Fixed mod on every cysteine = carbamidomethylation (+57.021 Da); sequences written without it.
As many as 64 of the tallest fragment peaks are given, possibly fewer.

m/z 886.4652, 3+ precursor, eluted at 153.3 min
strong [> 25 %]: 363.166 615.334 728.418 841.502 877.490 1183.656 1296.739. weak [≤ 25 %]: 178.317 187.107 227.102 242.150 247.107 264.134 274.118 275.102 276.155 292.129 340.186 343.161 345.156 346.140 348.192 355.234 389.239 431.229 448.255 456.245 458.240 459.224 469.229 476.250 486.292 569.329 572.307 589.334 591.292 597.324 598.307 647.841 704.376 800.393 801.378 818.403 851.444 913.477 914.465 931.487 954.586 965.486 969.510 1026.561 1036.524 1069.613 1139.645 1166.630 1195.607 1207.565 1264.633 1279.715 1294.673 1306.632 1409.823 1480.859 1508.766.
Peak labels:
187.107	b2
476.250	b9-H2O(2+)
591.292	y6
598.307	b11(2+)
647.841	b12(2+)
704.376	y7
851.444	y8
965.486	y9
969.510	b9
1036.524	y10
1195.607	b11
1264.633	y12
1294.673	b12
1508.766	b14
Suggested sequence: SVLQNAAREPEVVDLANFLNAMGAK
Confidence: 90%
PTMs: none
Molecular formula: C115H189N33O37S
Precursor mass error: +3.6 ppm
Intensity explained: 12%
Bond coverage: 11 of 24
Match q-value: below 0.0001
Residues whose order the peaks leave open: S1-V2, L3-E9, P10-E11, N20-K25
Looks chimeric with: QYAILNDILLPELEK (2+, m/z 886.50): y2 276.155, b2 292.129, b3 363.166, y3 389.239, b5 589.334, y5 615.334, y6 728.418, b7 818.403, y7 841.502, b8 931.487, y8 954.586, y9 1069.613, y10 1183.656, y11 1296.739, y12 1409.823, y13 1480.859

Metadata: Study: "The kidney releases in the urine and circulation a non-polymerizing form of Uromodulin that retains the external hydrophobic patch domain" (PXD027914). Digestion: trypsin. Fragmentation was carried out by HCD.